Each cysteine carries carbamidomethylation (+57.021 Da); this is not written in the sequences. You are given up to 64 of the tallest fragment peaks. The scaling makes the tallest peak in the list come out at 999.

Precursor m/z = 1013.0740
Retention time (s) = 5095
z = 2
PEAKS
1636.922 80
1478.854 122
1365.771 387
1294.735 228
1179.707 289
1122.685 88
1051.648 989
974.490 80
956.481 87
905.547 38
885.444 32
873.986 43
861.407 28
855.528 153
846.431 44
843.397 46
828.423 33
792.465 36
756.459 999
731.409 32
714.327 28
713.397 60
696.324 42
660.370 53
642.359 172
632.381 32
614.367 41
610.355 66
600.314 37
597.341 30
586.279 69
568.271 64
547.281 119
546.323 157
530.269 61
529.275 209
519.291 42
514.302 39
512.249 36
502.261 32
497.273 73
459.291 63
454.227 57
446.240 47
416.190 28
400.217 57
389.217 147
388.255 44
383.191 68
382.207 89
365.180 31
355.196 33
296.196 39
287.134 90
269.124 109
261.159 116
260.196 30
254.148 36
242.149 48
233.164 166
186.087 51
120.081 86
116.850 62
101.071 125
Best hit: FIQGTIADGAPVVPISAQLK
Probability: 99%
Not ruled out: nothing close
PTMs: none | Chemical formula: C93H153N23O27 | Precursor error: +1.4 ppm | Neutral mass: 2024.133 Da
Matched peaks: 101.07 [immonium Q], 120.08 [immonium F], 186.09 [internal-QG], 233.16 [a2], 242.15 [internal-IQ], 260.20 [y2], 261.16 [b2], 269.12 [internal-QGT-18], 287.13 [internal-QGT], 296.20 [internal-PVV], 388.26 [y3], 389.22 [b3], 400.22 [internal-IQGT], 446.24 [b4], 459.29 [y4], 497.27 [internal-PISAQ], 519.29 [a5], 529.28 [b5-18], 546.32 [y5], 547.28 [b5], 610.36 [internal-PISAQL], 642.36 [b6-18], 660.37 [b6], 713.40 [b7-18], 731.41 [b7], 756.46 [y7], 828.42 [b8-18], 846.43 [b8], 855.53 [y8], 873.99 [y18-18^2], 885.44 [b9-18], 956.48 [b10-18], 974.49 [b10], 1051.65 [y10], 1122.69 [y11], 1179.71 [y12], 1294.74 [y13], 1365.77 [y14], 1478.85 [y15], 1636.92 [y17]

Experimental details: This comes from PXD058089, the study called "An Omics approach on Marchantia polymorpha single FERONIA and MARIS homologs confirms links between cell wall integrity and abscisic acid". Sample origin: Marchantia polymorpha. Recorded for this sample: run type: fraction series; material: thallus with rhizoids; pooled conditions: Tak-1, Tak-2, Mpfer-1, Mpmri-1; extract: strong cation exchange fractionation; fraction: SCX fraction 5. Digestion enzyme: trypsin. Fragmentation: HCD; instrument: Q Exactive Plus.